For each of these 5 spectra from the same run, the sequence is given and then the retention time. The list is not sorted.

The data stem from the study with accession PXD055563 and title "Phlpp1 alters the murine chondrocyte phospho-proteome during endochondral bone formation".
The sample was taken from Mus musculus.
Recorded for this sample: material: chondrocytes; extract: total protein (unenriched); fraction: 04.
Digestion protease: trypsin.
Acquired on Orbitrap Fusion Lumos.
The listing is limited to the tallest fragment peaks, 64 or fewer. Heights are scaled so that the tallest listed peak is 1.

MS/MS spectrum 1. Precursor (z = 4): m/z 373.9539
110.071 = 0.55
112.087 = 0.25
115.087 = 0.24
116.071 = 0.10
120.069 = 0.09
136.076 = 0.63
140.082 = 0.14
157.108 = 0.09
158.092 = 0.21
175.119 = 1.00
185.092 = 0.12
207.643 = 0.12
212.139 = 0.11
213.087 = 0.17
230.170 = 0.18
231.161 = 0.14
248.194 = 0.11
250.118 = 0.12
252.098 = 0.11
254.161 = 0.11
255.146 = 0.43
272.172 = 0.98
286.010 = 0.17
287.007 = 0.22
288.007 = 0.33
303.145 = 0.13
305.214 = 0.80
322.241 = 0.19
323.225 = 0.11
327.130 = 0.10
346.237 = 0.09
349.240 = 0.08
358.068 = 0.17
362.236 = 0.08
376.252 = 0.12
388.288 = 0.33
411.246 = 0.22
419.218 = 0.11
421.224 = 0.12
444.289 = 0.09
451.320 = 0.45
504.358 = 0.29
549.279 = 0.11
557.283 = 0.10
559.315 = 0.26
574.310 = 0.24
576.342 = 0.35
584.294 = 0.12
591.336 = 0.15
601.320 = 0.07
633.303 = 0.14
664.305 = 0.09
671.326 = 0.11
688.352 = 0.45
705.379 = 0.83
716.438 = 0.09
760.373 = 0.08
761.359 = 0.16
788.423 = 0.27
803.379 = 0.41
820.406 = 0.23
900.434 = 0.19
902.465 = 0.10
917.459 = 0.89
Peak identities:
ion	m/z
y1	175.119
y2	272.172
y7	917.459
y5	705.379
intact tag	305.214
immonium Y	136.076
y5-NH3	688.352
y2-NH3	255.146
y6-NH3	803.379
b2	576.342
b4	788.423
b2-NH3	559.315
immonium R-NH3	112.087
y4-NH3	574.310
y6	820.406
y3-NH3	411.246
y1-NH3	158.092
y7-NH3	900.434
int DP	213.087
y4	591.336
b1²⁺	231.161
int DP-CO	185.092
y2-H2O	254.161
int PN(deam)N	327.130
b5	902.465
y1-H2O	157.108
Call: (tmtpro)-RDPN(deam)NYRPR
Certainty: 99%
RT: 24.8 min

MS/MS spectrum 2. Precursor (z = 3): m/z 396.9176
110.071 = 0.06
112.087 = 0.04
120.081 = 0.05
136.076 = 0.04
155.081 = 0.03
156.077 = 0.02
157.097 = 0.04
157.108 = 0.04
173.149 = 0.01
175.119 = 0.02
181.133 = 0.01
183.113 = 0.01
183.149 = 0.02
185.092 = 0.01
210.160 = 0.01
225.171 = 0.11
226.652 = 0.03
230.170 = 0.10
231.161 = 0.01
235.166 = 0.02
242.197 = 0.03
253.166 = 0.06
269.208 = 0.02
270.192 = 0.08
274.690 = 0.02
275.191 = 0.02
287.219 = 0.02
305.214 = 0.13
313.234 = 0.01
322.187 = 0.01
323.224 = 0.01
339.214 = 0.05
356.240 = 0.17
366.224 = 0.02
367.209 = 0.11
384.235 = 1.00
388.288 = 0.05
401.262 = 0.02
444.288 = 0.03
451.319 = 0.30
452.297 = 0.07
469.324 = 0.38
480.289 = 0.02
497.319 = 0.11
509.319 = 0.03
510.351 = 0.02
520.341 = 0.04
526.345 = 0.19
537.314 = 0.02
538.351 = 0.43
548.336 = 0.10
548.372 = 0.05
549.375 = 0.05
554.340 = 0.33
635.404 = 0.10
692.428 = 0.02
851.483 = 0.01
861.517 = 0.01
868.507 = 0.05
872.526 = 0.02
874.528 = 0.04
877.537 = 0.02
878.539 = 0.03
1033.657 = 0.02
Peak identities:
ion	m/z
b3	384.235
y2	538.351
a4	469.324
b5	554.340
y1	451.319
a5	526.345
a3	356.240
intact tag	305.214
b4	497.319
b3-NH3	367.209
y3	635.404
b2	270.192
b2-NH3	253.166
y2-H2O	520.341
immonium R-NH3	112.087
int PS-CO	157.097
a2	242.197
int GP	155.081
b5-NH3	537.314
b4-NH3	480.289
b3-H2O	366.224
y4	692.428
int PS	185.092
Call: RLNIGPSK(tmtpro)
Certainty: 99%
RT: 43.2 min

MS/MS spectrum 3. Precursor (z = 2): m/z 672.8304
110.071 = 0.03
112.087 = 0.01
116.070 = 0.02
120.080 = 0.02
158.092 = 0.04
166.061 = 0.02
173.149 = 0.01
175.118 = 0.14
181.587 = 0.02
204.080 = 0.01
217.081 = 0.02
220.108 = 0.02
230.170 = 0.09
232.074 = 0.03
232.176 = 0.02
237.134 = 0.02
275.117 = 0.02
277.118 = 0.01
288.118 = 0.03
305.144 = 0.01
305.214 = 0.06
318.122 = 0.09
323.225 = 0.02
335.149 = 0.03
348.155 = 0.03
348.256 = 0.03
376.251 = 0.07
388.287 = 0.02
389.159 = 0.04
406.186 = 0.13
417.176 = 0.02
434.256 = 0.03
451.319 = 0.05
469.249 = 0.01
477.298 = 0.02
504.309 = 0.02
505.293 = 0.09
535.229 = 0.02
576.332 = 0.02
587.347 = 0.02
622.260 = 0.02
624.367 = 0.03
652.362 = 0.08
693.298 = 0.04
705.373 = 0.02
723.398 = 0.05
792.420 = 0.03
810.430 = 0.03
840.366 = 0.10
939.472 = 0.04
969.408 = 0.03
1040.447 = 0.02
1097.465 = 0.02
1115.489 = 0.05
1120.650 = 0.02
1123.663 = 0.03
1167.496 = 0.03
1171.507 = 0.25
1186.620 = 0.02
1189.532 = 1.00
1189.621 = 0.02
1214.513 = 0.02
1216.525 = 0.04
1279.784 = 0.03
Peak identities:
ion	m/z
y1	175.118
y3	406.186
y7	840.366
y2-NH3	318.122
b2	505.293
b3	652.362
b1	376.251
intact tag	305.214
b4	723.398
y1-NH3	158.092
y3-NH3	389.159
y6	693.298
b6	939.472
b5-H2O	792.420
int ASE	288.118
b5	810.430
y2	335.149
y8	969.408
a1	348.256
int EFA	348.155
a3	624.367
immonium F	120.080
y4	535.229
y5	622.260
a2	477.298
immonium R-NH3	112.087
Call: (tmtpro)-AEFASEAC(cam)R
Certainty: 99%
RT: 47.6 min

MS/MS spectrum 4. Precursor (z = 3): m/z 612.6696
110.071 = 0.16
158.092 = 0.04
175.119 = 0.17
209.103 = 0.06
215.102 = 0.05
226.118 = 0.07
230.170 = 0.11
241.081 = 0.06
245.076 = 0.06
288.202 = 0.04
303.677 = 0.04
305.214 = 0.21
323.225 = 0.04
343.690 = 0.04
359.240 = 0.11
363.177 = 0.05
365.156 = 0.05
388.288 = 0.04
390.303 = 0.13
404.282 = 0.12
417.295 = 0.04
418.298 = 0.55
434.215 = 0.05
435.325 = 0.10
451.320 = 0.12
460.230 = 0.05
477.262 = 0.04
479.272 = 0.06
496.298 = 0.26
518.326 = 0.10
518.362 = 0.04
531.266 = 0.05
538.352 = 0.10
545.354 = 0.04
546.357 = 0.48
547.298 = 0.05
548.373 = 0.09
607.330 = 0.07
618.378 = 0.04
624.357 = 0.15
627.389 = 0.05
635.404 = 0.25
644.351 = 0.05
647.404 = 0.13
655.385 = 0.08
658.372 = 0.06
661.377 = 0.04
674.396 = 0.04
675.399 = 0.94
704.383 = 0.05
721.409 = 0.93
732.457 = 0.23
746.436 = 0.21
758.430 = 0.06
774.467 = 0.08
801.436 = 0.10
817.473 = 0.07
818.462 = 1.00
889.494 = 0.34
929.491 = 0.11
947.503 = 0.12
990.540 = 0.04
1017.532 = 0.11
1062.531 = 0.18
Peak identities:
ion	m/z
y7	818.462
b3	675.399
y6	721.409
b1	418.298
b2	546.357
b5	889.494
y4	496.298
intact tag	305.214
y9	1062.531
y1	175.119
immonium H	110.071
y5	624.357
a3	647.404
a1	390.303
y8	947.503
y3	359.240
y8-H2O	929.491
y7-NH3	801.436
b4	774.467
int PQ	226.118
y5-NH3	607.330
int DE	245.076
y4-NH3	479.272
int HA	209.103
b3-NH3	658.372
int VD	215.102
int PPQHAL	644.351
y6-NH3	704.383
int PQH	363.177
int PPQHA	531.266
int PQHAL	547.298
int PPQH	460.230
int PQHA	434.215
a2	518.362
y2	288.202
y1-NH3	158.092
Call: (tmtpro)-LQEVDEPPQHALR
Certainty: 99%
RT: 57.9 min

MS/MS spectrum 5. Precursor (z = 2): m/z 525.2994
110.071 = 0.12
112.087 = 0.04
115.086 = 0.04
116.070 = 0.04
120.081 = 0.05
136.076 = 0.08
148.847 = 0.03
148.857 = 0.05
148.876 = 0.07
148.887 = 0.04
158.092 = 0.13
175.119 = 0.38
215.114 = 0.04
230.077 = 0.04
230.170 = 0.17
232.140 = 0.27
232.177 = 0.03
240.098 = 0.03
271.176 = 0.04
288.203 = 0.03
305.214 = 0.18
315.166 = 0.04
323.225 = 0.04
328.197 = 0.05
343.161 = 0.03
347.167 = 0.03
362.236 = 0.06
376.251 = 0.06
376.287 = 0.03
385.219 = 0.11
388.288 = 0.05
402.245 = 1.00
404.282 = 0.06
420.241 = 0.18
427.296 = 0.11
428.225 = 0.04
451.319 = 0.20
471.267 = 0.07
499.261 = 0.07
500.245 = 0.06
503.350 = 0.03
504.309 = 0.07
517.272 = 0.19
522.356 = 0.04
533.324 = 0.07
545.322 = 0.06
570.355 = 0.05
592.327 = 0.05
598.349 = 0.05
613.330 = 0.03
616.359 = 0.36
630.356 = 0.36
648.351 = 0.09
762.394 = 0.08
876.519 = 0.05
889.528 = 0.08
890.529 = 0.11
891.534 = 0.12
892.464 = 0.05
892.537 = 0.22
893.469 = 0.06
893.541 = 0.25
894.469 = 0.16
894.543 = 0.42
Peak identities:
ion	m/z
y4	402.245
y1	175.119
y6	630.356
y5	517.272
b1	420.241
intact tag	305.214
y1-NH3	158.092
y4-NH3	385.219
b3	648.351
b5	762.394
b2	533.324
y5-NH3	500.245
y3-NH3	328.197
int N(deam)GG	230.077
y2-NH3	271.176
immonium R-NH3	112.087
int LN(deam)GG	343.161
y2	288.203
y6-NH3	613.330
Call: (tmtpro)-DLN(deam)GGLR
Certainty: 99%
RT: 49.7 min